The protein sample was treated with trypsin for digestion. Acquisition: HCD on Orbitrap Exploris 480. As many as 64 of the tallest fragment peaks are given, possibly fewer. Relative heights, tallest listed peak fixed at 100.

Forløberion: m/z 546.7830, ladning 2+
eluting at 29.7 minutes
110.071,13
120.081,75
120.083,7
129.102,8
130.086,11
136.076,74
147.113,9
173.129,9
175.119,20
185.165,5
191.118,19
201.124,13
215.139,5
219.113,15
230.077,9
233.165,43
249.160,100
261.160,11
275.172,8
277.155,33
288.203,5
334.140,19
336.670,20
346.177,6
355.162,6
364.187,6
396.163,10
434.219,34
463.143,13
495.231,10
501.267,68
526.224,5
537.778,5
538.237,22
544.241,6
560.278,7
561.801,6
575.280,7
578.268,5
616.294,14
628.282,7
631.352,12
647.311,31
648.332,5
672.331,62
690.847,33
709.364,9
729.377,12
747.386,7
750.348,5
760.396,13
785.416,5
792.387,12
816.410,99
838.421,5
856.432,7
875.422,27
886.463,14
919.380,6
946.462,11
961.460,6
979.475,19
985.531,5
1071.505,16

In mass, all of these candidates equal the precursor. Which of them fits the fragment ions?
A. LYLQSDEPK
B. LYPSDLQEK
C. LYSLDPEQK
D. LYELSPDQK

Pick C, LYSLDPEQK. b and y ion matches: 5 for A, 5 for B, 9 for C and 6 for D.

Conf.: confident, 99%
Fragment matches: y1-H2O 129.102, y1-NH3 130.086, imm(Y) 136.076, y1 147.113, int. SL-CO 173.129, int. SL 201.124, a2 249.160, y2 275.172, b2 277.155, b3-H2O 346.177, int. PEQ 355.162, b3 364.187, y4 501.267, precursor-H2O 2+ 537.778, y5 616.294, y6 729.377, y7 816.410, y8-H2O 961.460, y8 979.475
Probable co-eluting peptide: FADLSEAANR [z=2] - y1 175.119, b2 219.113, b3 334.140, y5 560.278, y6 647.311, y7 760.396, y8 875.422, y9 946.462